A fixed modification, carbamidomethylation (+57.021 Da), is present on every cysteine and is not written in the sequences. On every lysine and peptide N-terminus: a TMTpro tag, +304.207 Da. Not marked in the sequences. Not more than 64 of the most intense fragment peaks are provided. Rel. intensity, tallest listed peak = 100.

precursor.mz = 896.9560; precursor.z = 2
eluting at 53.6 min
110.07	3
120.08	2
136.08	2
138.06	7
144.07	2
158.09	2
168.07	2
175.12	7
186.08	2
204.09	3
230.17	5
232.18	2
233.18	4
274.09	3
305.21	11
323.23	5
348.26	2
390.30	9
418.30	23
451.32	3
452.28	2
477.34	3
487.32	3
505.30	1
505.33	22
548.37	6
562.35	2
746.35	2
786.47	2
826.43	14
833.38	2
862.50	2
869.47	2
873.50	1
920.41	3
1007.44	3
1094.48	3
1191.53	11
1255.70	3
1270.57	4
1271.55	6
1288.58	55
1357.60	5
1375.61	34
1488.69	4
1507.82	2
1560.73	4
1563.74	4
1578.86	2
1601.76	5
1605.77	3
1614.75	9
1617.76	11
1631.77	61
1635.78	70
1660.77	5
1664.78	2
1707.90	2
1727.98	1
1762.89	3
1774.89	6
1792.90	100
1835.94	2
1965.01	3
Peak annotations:
* 1792.90 = precursor+
* 1288.58 = y12+
* 1375.61 = y13+
* 418.30 = b1+
* 505.33 = b2+
* 1191.53 = y11+
* 305.21 = intact tag
* 390.30 = a1+
* 175.12 = y1+
* 1271.55 = y12-NH3+
* 1357.60 = y13-H2O+
* 1270.57 = y12-H2O+
* 1094.48 = y10+
* 477.34 = a2+
* 920.41 = y8+
* 1007.44 = y9+
* 487.32 = b2-H2O+
* 786.47 = b5+
* 120.08 = immonium F
* 746.35 = y6+
* 833.38 = y7+
* 136.08 = immonium Y
* 158.09 = y1-NH3+
* 873.50 = b6+
Peptide: LSPPSSSSSSFSYR, 0.99
Chemical formula: C72[13C]7H122N18[15N]2O27
Error: +0.6 ppm
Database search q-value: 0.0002
Measured neutral mass: 1791.897 Da
Order not fixed by the main ion series: S9-Y13

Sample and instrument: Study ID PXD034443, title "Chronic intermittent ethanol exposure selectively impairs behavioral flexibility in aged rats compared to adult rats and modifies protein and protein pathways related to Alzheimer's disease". Material from Rattus norvegicus was analysed. Experimental condition: material: hippocampus; time: aged (70 weeks old at start); tmt mix: ethanol gavage and water gavage rats; fraction: 8. The digest was prepared with trypsin. Instrument = Q Exactive HF.